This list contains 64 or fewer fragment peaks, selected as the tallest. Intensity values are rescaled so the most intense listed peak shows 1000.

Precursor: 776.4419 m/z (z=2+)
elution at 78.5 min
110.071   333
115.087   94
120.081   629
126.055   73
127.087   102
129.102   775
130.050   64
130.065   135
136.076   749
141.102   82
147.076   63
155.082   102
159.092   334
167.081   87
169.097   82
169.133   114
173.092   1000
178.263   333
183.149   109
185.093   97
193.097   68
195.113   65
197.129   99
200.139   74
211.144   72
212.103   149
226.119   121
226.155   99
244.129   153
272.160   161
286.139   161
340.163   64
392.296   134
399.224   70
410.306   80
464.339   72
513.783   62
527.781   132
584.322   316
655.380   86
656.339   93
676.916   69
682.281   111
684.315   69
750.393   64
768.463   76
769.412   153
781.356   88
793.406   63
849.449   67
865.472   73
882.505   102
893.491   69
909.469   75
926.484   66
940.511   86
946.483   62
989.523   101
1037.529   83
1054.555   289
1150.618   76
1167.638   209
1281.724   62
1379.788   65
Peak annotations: y2 +PG (173.092), y3 +V (272.160), b3 +DGL (286.139), b4 +I (399.224), b6 +KQ (655.380), b7 +I (768.463), b9 +GD (940.511), b10 +N (1054.555), b10++ (527.781), b11 +L (1167.638), b11++ (584.322), b13 +IV (1379.788), y2-H2O (155.082), b10-NH3 (1037.529), b11-NH3 (1150.618)
ID: DGLIKQIGDNLIVPG
Match confidence: confident, 99%
Other candidates: none close
Modifications: none
Chemical formula: C69H118N18O22
Precursor mass error: +1.6 ppm
Cleavages seen: 9 of 14
Order not shown by the fragments: D1-L3, K5-Q6, G8-D9, P14-G15

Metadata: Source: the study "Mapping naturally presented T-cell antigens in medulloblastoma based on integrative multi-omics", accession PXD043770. Taxonomy: Homo sapiens. The sample: material: brain tumor tissue; clinical group: medulloblastoma; extract: HLA class II immunoprecipitation (Tü39 and L243). The experiment did not involve protease digestion of the sample. MS2 spectra: HCD, acquired on Orbitrap Fusion Lumos.